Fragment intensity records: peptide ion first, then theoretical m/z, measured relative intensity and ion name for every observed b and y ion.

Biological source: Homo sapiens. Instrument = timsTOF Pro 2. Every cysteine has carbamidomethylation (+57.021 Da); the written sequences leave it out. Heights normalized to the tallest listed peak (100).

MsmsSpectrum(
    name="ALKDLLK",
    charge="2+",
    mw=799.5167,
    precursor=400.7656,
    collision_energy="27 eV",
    masses=np.array([260.197, 313.223, 373.281, 428.250, 488.308, 541.334, 616.403, 654.419, 729.487]),
    heights=np.array([33, 44, 33, 21, 44, 27, 100, 22, 32]),
    ion=["y2+", "b3+", "y3+", "b4+", "y4+", "b5+", "y5+", "b6+", "y6+"]
)

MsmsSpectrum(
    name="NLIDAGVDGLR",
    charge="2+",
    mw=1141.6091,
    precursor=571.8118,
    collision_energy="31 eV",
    masses=np.array([228.134, 288.203, 341.218, 345.224, 456.245, 460.251, 559.320, 616.341, 687.378, 802.405, 915.489]),
    heights=np.array([20, 8, 33, 100, 61, 69, 41, 74, 43, 88, 34]),
    ion=["b2+", "y2+", "b3+", "y3+", "b4+", "y4+", "y5+", "y6+", "y7+", "y8+", "y9+"]
)

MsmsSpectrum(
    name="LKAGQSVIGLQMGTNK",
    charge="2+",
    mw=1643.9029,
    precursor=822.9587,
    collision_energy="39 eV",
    masses=np.array([261.156, 313.223, 362.203, 419.225, 498.303, 550.265, 585.336, 678.324, 684.404, 791.408, 797.488, 848.429, 961.514, 967.594, 1060.582, 1095.652, 1147.614, 1226.693, 1275.673, 1332.694, 1384.762, 1403.731]),
    heights=np.array([38, 53, 57, 31, 13, 49, 48, 66, 71, 37, 23, 47, 58, 23, 13, 100, 73, 29, 67, 24, 31, 67]),
    ion=["y2+", "b3+", "y3+", "y4+", "b5+", "y5+", "b6+", "y6+", "b7+", "y7+", "b8+", "y8+", "y9+", "b10+", "y10+", "b11+", "y11+", "b12+", "y12+", "y13+", "b14+", "y14+"]
)

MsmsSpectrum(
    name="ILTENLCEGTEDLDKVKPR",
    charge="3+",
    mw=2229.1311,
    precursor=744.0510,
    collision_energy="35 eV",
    masses=np.array([272.172, 314.219, 328.223, 371.732, 400.267, 457.266, 485.788, 499.335, 550.309, 571.309, 600.833, 627.430, 629.344, 684.393, 693.865, 742.457, 773.880, 830.422, 844.423, 855.541, 887.444, 951.965, 970.568, 1002.489, 1059.031, 1099.611, 1200.658, 1257.680, 1386.722, 1546.753]),
    heights=np.array([25, 57, 22, 29, 51, 10, 42, 49, 12, 13, 32, 37, 65, 21, 23, 65, 99, 55, 74, 24, 64, 60, 48, 100, 22, 24, 29, 10, 32, 13]),
    ion=["y2+", "y5++", "b3+", "y6++", "y3+", "b4+", "y8++", "y4+", "y9++", "b5+", "y10++", "y5+", "y11++", "b6+", "y12++", "y6+", "y13++", "y14++", "b7+", "y7+", "y15++", "y16++", "y8+", "y17++", "y18++", "y9+", "y10+", "y11+", "y12+", "y13+"]
)

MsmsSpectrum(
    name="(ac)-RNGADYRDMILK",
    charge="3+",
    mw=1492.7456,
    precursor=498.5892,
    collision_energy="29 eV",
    masses=np.array([260.197, 373.281, 438.210, 495.723, 527.273, 561.243, 617.785, 648.324, 719.311, 1121.479]),
    heights=np.array([65, 52, 55, 82, 57, 55, 100, 72, 13, 84]),
    ion=["y2+", "y3+", "b7++", "b8++", "y8++", "b9++", "b10++", "y11++", "b6+", "b9+"]
)

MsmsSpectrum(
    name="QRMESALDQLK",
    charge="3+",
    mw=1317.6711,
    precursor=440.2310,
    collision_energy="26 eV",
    masses=np.array([260.197, 285.167, 308.687, 388.255, 503.282, 545.250, 616.366, 632.282, 687.404, 703.319]),
    heights=np.array([53, 67, 13, 78, 100, 76, 72, 55, 16, 37]),
    ion=["y2+", "b2+", "y5++", "y3+", "y4+", "b4+", "y5+", "b5+", "y6+", "b6+"]
)

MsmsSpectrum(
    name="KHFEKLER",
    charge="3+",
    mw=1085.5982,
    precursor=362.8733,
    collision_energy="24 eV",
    masses=np.array([304.162, 413.230, 417.246, 479.759, 542.272, 545.341, 674.383, 821.452]),
    heights=np.array([78, 30, 100, 88, 24, 59, 12, 72]),
    ion=["y2+", "b3+", "y3+", "y7++", "b4+", "y4+", "y5+", "y6+"]
)

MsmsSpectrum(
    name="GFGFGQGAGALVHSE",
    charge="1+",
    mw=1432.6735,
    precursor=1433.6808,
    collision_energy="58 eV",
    masses=np.array([372.151, 594.267, 712.362, 722.326, 779.347, 783.400, 840.421, 850.384, 1025.501, 1062.537, 1172.569, 1199.596, 1229.591, 1286.628]),
    heights=np.array([26, 57, 38, 50, 47, 11, 100, 11, 12, 11, 52, 43, 40, 37]),
    ion=["y3+", "b6+", "y7+", "b8+", "b9+", "y8+", "y9+", "b10+", "y11+", "b12+", "y12+", "b13+", "y13+", "b14+"]
)

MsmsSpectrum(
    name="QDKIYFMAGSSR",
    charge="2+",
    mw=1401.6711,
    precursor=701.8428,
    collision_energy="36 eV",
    masses=np.array([244.093, 349.183, 372.188, 406.204, 477.242, 485.272, 608.282, 648.335, 755.350, 918.414, 1031.498, 1159.593]),
    heights=np.array([40, 8, 75, 69, 69, 47, 64, 20, 100, 69, 35, 13]),
    ion=["b2+", "y3+", "b3+", "y4+", "y5+", "b4+", "y6+", "b5+", "y7+", "y8+", "y9+", "y10+"]
)

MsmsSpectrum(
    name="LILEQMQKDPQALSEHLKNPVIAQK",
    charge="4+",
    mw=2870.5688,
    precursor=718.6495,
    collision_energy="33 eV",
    masses=np.array([227.175, 340.259, 346.208, 449.279, 459.293, 469.302, 505.821, 550.294, 574.351, 597.361, 638.872, 655.414, 682.388, 698.369, 728.401, 738.930, 769.457, 774.449, 838.478, 856.460, 887.005, 897.552, 931.477, 944.518, 984.555, 1008.565, 1010.636, 1052.067, 1072.595, 1099.582, 1138.115, 1147.695, 1202.144]),
    heights=np.array([31, 33, 27, 39, 75, 14, 7, 7, 81, 56, 100, 45, 31, 21, 18, 15, 36, 28, 50, 7, 48, 28, 6, 31, 25, 56, 8, 25, 49, 7, 15, 8, 26]),
    ion=["b2+", "b3+", "y3+", "y8++", "y4+", "b4+", "y9++", "b9++", "y10++", "b5+", "y11++", "y6+", "y12++", "b12++", "b6+", "y13++", "y7+", "y14++", "y15++", "b7+", "y16++", "y8+", "b16++", "y17++", "b8+", "y18++", "y9+", "b18++", "y19++", "b9+", "y20++", "y10+", "y21++"]
)

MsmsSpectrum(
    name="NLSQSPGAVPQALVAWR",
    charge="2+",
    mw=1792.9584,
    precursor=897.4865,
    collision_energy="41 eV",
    masses=np.array([315.166, 361.198, 432.235, 443.225, 530.257, 531.304, 627.310, 644.388, 755.368, 854.437, 940.536, 1039.605, 1167.663, 1264.716, 1351.748, 1566.839]),
    heights=np.array([67, 44, 98, 32, 65, 100, 17, 64, 36, 65, 86, 92, 36, 20, 15, 83]),
    ion=["b3+", "y2+", "y3+", "b4+", "b5+", "y4+", "b6+", "y5+", "b8+", "b9+", "y8+", "y9+", "y11+", "y12+", "y13+", "y15+"]
)

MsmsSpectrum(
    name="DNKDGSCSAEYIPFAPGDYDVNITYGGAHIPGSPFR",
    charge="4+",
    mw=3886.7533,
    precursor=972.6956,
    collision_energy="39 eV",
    masses=np.array([419.240, 455.748, 473.199, 532.701, 614.233, 660.346, 670.775, 680.344, 736.886, 773.430, 777.283, 828.354, 843.442, 900.955, 910.489, 935.352, 982.487, 1044.436, 1064.395, 1117.037, 1152.556, 1226.090, 1227.458, 1258.633, 1274.616, 1340.542, 1437.595, 1584.663, 1586.807, 1655.701, 1679.777]),
    heights=np.array([8, 65, 23, 42, 48, 100, 24, 49, 87, 26, 34, 52, 67, 24, 8, 34, 8, 18, 51, 42, 24, 42, 36, 16, 69, 53, 21, 28, 31, 8, 8]),
    ion=["y3+", "y8++", "b4+", "b10++", "b11++", "y6+", "b12++", "y13++", "y14++", "y7+", "b7+", "b15++", "y16++", "y17++", "y8+", "b9+", "y18++", "b19++", "b10+", "y21++", "y22++", "y23++", "b11+", "y12+", "y24++", "b12+", "b13+", "b14+", "y15+", "b15+", "y31++"]
)

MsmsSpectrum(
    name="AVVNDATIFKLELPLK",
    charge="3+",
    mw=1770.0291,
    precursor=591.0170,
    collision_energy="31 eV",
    masses=np.array([260.197, 357.250, 499.251, 599.376, 636.900, 694.413, 712.460, 751.435, 800.969, 840.555, 987.624, 1100.708, 1201.755, 1387.820]),
    heights=np.array([22, 23, 11, 73, 56, 42, 28, 61, 100, 12, 42, 22, 44, 33]),
    ion=["y2+", "y3+", "b5+", "y5+", "y11++", "y12++", "y6+", "y13++", "y14++", "y7+", "y8+", "y9+", "y10+", "y12+"]
)